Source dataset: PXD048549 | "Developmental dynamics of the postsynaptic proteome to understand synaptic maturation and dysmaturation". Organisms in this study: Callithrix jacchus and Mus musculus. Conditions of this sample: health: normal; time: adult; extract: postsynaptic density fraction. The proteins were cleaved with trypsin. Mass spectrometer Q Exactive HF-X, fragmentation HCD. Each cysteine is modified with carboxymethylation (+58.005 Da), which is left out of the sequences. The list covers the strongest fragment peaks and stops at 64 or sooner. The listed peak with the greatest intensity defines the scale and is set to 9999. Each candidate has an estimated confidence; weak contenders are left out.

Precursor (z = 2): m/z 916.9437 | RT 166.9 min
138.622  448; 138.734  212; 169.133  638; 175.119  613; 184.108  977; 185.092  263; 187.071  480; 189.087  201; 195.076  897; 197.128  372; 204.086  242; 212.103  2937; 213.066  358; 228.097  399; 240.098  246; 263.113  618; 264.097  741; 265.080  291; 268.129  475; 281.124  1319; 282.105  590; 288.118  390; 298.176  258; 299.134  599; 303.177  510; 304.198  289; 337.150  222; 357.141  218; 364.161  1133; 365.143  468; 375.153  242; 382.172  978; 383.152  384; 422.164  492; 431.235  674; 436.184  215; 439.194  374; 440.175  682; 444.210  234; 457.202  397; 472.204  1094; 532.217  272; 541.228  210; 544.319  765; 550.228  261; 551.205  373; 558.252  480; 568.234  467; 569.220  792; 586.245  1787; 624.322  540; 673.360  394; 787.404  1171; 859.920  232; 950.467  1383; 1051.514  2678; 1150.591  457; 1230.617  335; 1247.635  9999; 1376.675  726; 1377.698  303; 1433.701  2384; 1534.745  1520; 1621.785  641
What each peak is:
y1 175.119
y2 303.177
y3 431.235
y4 544.319
y5 673.360
y6 787.404
y7 950.467
y8 1051.514
y9 1150.591
y10 1247.635
y10++ 624.322
y11 1376.675
y12 1433.701
y13 1534.745
y14 1621.785
y15++ 859.920
b2 212.103
b3 299.134
b5 457.202
b6 586.245
y10-NH3 1230.617
b2-NH3 195.076
b3-H2O 281.124
b3-NH3 282.105
b4-H2O 382.172
b4-NH3 383.152
b5-H2O 439.194
b5-NH3 440.175
b6-H2O 568.234
b6-NH3 569.220
a2 184.108
a6 558.252
internal PV-CO 169.133
internal PS 185.092
internal GE 187.071
internal ST 189.087
internal PV 197.128
internal TGE 288.118
internal PVT 298.176
internal STGE 375.153
internal PSTGE 472.204
Peptide call: NPSTGEPVTYNELQQR
Certainty: very strong, 99%
Formula: C77H121N23O29; Organism: Callithrix jacchus; Precursor neutral mass: 1831.873 Da; Order not fixed by the main ion series: none